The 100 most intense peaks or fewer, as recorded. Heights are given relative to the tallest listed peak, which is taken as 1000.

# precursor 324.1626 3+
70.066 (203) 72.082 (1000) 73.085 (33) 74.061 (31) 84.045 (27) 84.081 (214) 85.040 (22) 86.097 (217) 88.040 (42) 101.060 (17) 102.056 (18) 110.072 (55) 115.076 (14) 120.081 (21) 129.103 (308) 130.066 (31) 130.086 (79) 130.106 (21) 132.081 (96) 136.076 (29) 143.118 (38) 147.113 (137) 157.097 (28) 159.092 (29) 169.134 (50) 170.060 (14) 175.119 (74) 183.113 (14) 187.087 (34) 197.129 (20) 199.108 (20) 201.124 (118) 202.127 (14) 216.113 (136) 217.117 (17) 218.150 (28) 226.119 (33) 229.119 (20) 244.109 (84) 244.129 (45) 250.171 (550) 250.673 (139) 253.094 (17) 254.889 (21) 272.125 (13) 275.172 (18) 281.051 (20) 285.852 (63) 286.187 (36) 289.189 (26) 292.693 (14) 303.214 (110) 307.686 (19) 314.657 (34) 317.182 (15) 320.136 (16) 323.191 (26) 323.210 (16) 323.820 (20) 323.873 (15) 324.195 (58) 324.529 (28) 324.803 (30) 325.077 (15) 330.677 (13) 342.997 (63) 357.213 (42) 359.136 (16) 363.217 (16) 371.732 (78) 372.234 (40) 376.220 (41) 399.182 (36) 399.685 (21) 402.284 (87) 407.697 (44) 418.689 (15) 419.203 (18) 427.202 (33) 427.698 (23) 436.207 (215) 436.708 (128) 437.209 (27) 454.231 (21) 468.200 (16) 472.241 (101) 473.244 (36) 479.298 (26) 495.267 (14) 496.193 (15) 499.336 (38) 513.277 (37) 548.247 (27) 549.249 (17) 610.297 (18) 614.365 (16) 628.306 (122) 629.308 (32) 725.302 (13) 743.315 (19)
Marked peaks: 147.113: y1 +K | 74.061: y1(2+) | 275.172: y2 +Q | 376.220: y3 +T | 513.277: y4 +H | 628.306: y5 +D | 314.657: y5(2+) | 407.697: y6(2+) +W | 436.207: y7(2+) +G | 157.097: b2 +VG | 130.086: y1-17 | 495.267: y4-18 | 610.297: y5-18 | 399.182: y6-17(2+) | 427.202: y7-18(2+) | 427.698: y7-17(2+) | 129.103: a2 | 216.113: internal GW-28 | 244.109: internal GW | 253.094: internal DH | 359.136: internal GWD | 496.193: internal GWDH | 72.082: imm V | 84.045: imm Q-17 | 84.081: imm K-17 | 88.040: imm D | 110.072: imm H | 159.092: imm W | 73.085: imm V+i | 130.106: a2+i | 217.117: internal GW-28+i | 399.685: y6-17(2+)+i | 436.708: y7(2+)+i | 437.209: y7(2+)+2i | 629.308: y5+i
Ranking:
#1 VGWDHTQK (0.99)
Modified residues: none | Formula: C43H63N13O13 | Calculated monoisotopic mass: 969.4668 Da | Bond coverage: 7 of 7 | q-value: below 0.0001 | Precursor neutral mass: 969.466 Da
Looks chimeric with: DLKDPVKR, charge 3, m/z 324.19; its peaks: 175.119: y1 | 229.119: b2 | 303.214: y2 | 357.213: b3 | 402.284: y3 | 472.241: b4 | 499.336: y4 | 614.365: y5

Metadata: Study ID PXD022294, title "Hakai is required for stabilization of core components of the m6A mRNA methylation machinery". The biological source of the sample is Drosophila melanogaster. Conditions of this sample: strain: S2R+; material: cells; genotype: control knockdown (lacZ dsRNA). Peptides were produced with trypsin as the protease. Acquisition: HCD on Q Exactive Plus.